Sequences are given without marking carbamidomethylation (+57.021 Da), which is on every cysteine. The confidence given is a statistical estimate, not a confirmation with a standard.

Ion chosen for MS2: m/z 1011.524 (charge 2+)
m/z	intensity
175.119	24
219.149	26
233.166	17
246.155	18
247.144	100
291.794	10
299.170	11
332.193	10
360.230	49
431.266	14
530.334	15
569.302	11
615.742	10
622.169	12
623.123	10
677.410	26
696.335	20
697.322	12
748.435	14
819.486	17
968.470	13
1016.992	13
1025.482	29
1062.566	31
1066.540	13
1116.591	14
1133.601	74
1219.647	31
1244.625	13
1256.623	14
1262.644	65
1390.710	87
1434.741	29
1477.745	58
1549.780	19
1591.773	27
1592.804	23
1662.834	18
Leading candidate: VFLANSGAEANEAAFK[Carbamyl]LAR - high
Modified residues: carbamylation on K16
Formula: C89H140N26O28
Bond coverage: 14 of 18
Protein's organism: Pseudomonas aeruginosa
Explained peaks: y1 = 175.119, y2 = 246.155, y4 = 530.334, y5 = 677.410, y6 = 748.435, y7 = 819.486, y9 = 1062.566, y10 = 1133.601, y11 = 1262.644, y13 = 1390.710, y14 = 1477.745, y15 = 1591.773, y16 = 1662.834, b2 = 247.144, b3 = 360.230, b4 = 431.266, y10-NH3 = 1116.591, y11-H2O = 1244.625, a2 = 219.149, internal-LAN = 299.170, internal-FLA = 332.193

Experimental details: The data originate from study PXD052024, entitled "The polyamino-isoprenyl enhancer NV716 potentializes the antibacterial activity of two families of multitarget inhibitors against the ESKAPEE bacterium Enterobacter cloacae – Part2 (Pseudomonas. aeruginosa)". Species: Pseudomonas aeruginosa BWHPSA046. Sample conditions: strain: PAO1; material: total cell lysate; extract: streptavidin enrichment of desthiobiotin-clicked proteins. Protease for the digest: trypsin. MS/MS acquired on Q Exactive Plus. The software merged each recognised isotope cluster into one peak at charge 1.